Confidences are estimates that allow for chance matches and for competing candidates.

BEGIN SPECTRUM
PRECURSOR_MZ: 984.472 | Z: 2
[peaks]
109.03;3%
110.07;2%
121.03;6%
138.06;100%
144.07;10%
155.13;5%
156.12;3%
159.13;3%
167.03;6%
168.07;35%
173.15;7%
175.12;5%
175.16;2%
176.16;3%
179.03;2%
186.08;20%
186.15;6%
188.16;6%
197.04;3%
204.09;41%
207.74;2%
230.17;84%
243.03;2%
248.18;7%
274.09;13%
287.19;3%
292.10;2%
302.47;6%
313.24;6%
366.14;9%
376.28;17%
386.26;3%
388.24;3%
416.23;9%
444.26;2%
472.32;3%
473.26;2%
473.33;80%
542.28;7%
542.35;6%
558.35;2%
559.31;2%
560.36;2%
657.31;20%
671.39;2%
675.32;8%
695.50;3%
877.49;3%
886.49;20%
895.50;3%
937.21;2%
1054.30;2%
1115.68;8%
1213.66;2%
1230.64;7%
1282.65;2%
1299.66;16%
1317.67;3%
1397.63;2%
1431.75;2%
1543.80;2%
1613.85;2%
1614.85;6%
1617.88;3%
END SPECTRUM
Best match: [+229.1629]-GEGS[+79.9663]DSK[+229.1629]ES[+79.9663]PK[+229.1629]
Confidence: 95%
Mods: a TMT 6/10/11-plex tag on the N-terminus, phosphorylation on S4, a TMT 6/10/11-plex tag on K7, phosphorylation on S9 and a TMT 6/10/11-plex tag on K11
Intensity explained: 39%
Bond coverage: 6 of 10
From protein: La-related protein 1 (LARP1, Q6PKG0)
Location: 212-222
Neutral mass: 1966.929 Da
Labelled peaks: 230.17 = whole tag, 287.19 = b1, 376.28 = y1, 388.24 = a2, 416.23 = b2, 473.26 = b3, 473.33 = y2, 542.28 = b4-H3PO4, 542.35 = y3-H3PO4, 558.35 = y6-H3PO4 2+, 657.31 = b5-H3PO4, 671.39 = y4-H3PO4, 1115.68 = y6-H3PO4, 1213.66 = y6, 1230.64 = b8-H3PO4, 1397.63 = b9-H3PO4

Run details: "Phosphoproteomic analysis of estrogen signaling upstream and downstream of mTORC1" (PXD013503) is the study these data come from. Species of origin: Homo sapiens. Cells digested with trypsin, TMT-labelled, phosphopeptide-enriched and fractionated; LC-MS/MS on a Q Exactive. Conditions of this sample: strain: MCF-7; material: cells; mixed conditions: estrogen; estrogen plus rapamycin. The spectra were recorded on Q Exactive.